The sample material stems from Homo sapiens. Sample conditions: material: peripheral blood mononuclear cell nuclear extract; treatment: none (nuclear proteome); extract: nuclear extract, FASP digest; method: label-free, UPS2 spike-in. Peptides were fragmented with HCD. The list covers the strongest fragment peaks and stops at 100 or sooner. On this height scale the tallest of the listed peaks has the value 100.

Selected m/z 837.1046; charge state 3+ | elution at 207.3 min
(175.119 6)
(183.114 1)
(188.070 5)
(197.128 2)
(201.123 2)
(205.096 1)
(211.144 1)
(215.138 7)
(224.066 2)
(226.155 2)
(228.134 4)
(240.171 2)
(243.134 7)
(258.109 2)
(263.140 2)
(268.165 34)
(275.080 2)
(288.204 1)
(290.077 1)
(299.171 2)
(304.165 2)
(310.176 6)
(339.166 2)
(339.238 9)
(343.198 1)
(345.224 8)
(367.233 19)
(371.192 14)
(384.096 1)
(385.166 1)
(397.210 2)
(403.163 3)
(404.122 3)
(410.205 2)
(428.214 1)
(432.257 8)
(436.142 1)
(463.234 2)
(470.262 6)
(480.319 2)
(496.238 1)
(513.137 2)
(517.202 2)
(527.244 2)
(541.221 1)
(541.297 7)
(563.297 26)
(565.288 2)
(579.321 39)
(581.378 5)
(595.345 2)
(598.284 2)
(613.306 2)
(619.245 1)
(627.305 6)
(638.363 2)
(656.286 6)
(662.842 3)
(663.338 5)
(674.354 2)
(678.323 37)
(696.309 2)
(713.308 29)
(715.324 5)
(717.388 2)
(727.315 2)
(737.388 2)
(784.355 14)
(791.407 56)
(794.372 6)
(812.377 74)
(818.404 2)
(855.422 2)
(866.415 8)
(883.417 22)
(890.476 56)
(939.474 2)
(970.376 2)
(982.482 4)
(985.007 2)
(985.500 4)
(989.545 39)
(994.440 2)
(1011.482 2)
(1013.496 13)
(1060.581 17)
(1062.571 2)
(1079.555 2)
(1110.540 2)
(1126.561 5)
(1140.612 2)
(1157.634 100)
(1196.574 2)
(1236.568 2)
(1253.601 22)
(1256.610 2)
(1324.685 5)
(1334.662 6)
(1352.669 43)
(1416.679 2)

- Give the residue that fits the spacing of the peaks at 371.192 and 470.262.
  They sit 99.070 apart, and that matches valine (V) (residue mass 99.068).

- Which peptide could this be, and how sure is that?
  1) LEQVAPKGDEEGVPAVVIDMSGLR | 0.99

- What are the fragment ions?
  y1 175.119, internal-VP 197.128, a2 215.138, internal-PK 226.155, internal-QV 228.134, b2 243.134, internal-EQ 258.109, internal-VAP 268.165, y2 288.204, internal-QVA 299.171, a3 343.198, y3 345.224, internal-VPAV 367.233, b3 371.192, internal-EQVA 428.214, y4 432.257, b4 470.262, internal-PAVVI 480.319, internal-PKGDE 527.244, b5 541.297, y5 563.297, y11(2+) 579.321, internal-PAVVID 595.345, b12(2+) 627.305, internal-PKGDEE 656.286, y6 678.323, y7 791.407, y8 890.476, y19(2+) 985.007, y9 989.545, y10 1060.581, y11-NH3 1140.612, y11 1157.634, b11 1196.574, b12-NH3 1236.568, b12 1253.601, b13-H2O 1334.662, b13 1352.669

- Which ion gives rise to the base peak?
  Identity of m/z 1157.634: y11 - the last 11 residues (PAVVIDMSGLR), charge 1+.